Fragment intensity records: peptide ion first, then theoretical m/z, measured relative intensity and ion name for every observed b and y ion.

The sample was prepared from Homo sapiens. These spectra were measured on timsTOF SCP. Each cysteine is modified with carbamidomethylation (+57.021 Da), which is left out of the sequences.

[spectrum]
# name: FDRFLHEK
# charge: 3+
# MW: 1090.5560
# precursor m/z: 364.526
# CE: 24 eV
|m/e|norm. int.|Annotation|
|:-:|:-:|:-:|
|816.415|100|b6+|
|473.233|88|b7++|
|472.751|83|y7++|
|415.238|80|y6++|
|276.155|79|y2+|
|566.272|74|b4+|
|673.367|72|y5+|
|419.204|60|b3+|
|413.214|45|y3+|
|679.356|36|b5+|

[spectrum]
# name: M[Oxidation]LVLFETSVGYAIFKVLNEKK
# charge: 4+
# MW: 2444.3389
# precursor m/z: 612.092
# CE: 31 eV
|m/e|norm. int.|Annotation|
|:-:|:-:|:-:|
|595.369|100|y10++|
|749.390|100|b6+|
|705.411|95|y12++|
|620.348|91|b5+|
|503.308|88|y8++|
|798.461|87|y14++|
|848.985|70|y15++|
|913.507|62|y16++|
|275.208|58|y2+|
|360.195|54|b3+|
|850.438|52|b7+|
|730.446|46|y6+|
|858.541|38|y7+|
|559.850|16|y9++|
|473.279|8|b4+|

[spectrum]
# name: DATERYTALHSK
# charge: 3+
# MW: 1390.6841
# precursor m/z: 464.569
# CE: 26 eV
|m/e|norm. int.|Annotation|
|:-:|:-:|:-:|
|552.793|100|y9++|
|603.317|89|y10++|
|638.836|83|y11++|
|908.411|52|b8+|
|555.325|48|y5+|
|410.222|47|y7++|
|736.326|47|b6+|
|371.204|47|y3+|
|1021.495|40|b9+|
|656.373|36|y6+|
|573.263|29|b5+|
|484.288|23|y4+|

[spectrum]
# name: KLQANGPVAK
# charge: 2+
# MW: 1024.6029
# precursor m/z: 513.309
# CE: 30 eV
|m/e|norm. int.|Annotation|
|:-:|:-:|:-:|
|612.346|100|b6+|
|784.431|68|y8+|
|656.373|61|y7+|
|585.336|60|y6+|
|218.150|50|y2+|
|370.245|40|b3+|
|441.282|36|b4+|
|897.515|34|y9+|
|317.218|33|y3+|
|471.293|33|y5+|
|555.325|31|b5+|
|414.271|27|y4+|
|808.468|26|b8+|
|709.399|25|b7+|
|879.505|20|b9+|

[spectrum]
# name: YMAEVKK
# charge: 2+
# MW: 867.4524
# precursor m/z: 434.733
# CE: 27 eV
|m/e|norm. int.|Annotation|
|:-:|:-:|:-:|
|374.276|100|y3+|
|574.356|85|y5+|
|275.208|50|y2+|
|503.319|42|y4+|
|705.396|38|y6+|

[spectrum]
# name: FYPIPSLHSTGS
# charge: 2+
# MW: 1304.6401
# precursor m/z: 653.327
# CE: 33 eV
|m/e|norm. int.|Annotation|
|:-:|:-:|:-:|
|488.210|100|y5+|
|785.379|81|y8+|
|408.192|58|b3+|
|351.151|58|y4+|
|1143.583|56|b10+|
|311.139|44|b2+|
|898.463|40|y9+|
|995.516|38|y10+|
|521.276|35|b4+|
|688.326|29|y7+|
|601.294|26|y6+|

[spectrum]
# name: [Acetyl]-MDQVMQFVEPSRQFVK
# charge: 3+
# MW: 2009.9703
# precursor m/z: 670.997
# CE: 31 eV
|m/e|norm. int.|Annotation|
|:-:|:-:|:-:|
|797.924|100|y13++|
|495.772|79|y8++|
|289.085|69|b2+|
|861.494|68|y7+|
|748.390|52|y12++|
|516.212|49|b4+|
|919.467|49|y15++|
|682.870|48|y11++|
|417.144|44|b3+|
|764.441|27|y6+|

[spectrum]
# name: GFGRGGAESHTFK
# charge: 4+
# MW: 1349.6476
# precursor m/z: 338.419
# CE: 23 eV
|m/e|norm. int.|Annotation|
|:-:|:-:|:-:|
|266.648|100|y4++|
|545.275|87|y10++|
|374.685|85|y6++|
|619.320|82|y5+|
|956.433|81|b10+|
|395.229|74|y3+|
|475.241|69|b5+|
|294.181|55|y2+|
|647.320|46|y12++|
|418.220|45|b4+|
|532.288|44|y4+|
|529.244|40|b11++|

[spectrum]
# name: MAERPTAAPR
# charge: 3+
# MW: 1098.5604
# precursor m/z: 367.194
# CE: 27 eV
|m/e|norm. int.|Annotation|
|:-:|:-:|:-:|
|612.346|100|y6+|
|484.767|96|y9++|
|384.727|55|y7++|
|343.209|52|y3+|
|449.249|45|y8++|
|272.172|41|y2+|
|515.294|38|y5+|
|414.246|27|y4+|

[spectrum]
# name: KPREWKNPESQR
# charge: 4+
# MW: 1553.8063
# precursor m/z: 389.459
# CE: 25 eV
|m/e|norm. int.|Annotation|
|:-:|:-:|:-:|
|308.656|100|y5++|
|390.210|88|y3+|
|519.252|66|y4+|
|697.378|26|b5+|
|616.305|23|y5+|
|730.348|20|y6+|

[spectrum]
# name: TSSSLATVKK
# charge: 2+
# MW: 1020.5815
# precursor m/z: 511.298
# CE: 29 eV
|m/e|norm. int.|Annotation|
|:-:|:-:|:-:|
|475.324|100|y4+|
|547.272|82|b6+|
|546.361|70|y5+|
|833.509|63|y8+|
|746.477|47|y7+|
|659.445|38|y6+|